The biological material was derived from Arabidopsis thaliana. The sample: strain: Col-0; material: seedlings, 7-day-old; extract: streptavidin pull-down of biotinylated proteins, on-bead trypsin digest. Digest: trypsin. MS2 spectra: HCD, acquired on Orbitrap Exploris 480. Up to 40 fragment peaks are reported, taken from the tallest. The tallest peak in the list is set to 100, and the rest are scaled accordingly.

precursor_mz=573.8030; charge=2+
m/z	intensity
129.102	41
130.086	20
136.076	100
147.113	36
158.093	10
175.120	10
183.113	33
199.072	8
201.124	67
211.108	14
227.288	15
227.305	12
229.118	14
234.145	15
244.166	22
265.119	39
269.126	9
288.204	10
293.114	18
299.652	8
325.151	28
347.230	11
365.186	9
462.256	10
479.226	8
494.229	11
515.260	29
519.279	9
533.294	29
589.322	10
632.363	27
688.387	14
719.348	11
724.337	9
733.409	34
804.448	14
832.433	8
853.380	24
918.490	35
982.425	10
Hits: {"EVNATVADLSK": "99%"}
Mods: none | Calculated monoisotopic mass: 1145.5928 Da | Precursor error: -1.2 ppm | Intensity explained: 47% | Bonds covered: 9 of 10 | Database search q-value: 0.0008 | Residues the ladder does not order: E1-V2
Peaks accounted for:
129.102	41	y1-H2O
130.086	20	y1-NH3
136.076	100	?
147.113	36	y1
158.093	10	?
175.120	10	?
183.113	33	?
199.072	8	?
201.124	67	a2
211.108	14	b2-H2O
227.288	15	?
227.305	12	?
229.118	14	b2
234.145	15	y2
244.166	22	?
265.119	39	?
269.126	9	?
288.204	10	?
293.114	18	?
299.652	8	?
325.151	28	b3-H2O
347.230	11	y3
365.186	9	?
462.256	10	y4
479.226	8	?
494.229	11	?
515.260	29	?
519.279	9	?
533.294	29	y5
589.322	10	?
632.363	27	y6
688.387	14	?
719.348	11	?
724.337	9	?
733.409	34	y7
804.448	14	y8
832.433	8	?
853.380	24	?
918.490	35	y9
982.425	10	?